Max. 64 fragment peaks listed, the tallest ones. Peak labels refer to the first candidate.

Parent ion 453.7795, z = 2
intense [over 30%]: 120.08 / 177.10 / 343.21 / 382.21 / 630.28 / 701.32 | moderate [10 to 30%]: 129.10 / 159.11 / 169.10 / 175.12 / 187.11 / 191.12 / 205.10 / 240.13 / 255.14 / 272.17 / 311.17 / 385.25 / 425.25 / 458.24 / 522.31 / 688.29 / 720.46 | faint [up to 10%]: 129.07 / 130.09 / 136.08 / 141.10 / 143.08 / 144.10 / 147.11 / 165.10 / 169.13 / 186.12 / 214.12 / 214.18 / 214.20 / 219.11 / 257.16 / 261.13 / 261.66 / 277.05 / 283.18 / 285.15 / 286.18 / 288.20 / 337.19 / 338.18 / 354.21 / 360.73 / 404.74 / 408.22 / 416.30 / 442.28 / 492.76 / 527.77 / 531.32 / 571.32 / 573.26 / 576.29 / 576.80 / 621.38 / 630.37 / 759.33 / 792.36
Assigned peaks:
- 175.12: y1
- 187.11: b2
- 169.10: b2-H2O
- 159.11: a2
- 385.25: y3
- 522.31: y4
- 720.46: y6
- 261.66: y4++
- 621.38: y5
- 360.73: y6++
- 286.18: b3
- 288.20: y2
Potential peptides:
1) SVVVHPIR (99%)
Modified residues: none
Elemental formula: C41H71N13O10
Calculated mass: 905.5447 Da
Matched intensity: 16%
Bonds covered: 6 of 7
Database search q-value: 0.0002
Observed mass: 905.544 Da

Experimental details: Digestion was done with trypsin. Spectra were acquired by HCD fragmentation; the instrument was Q Exactive HF.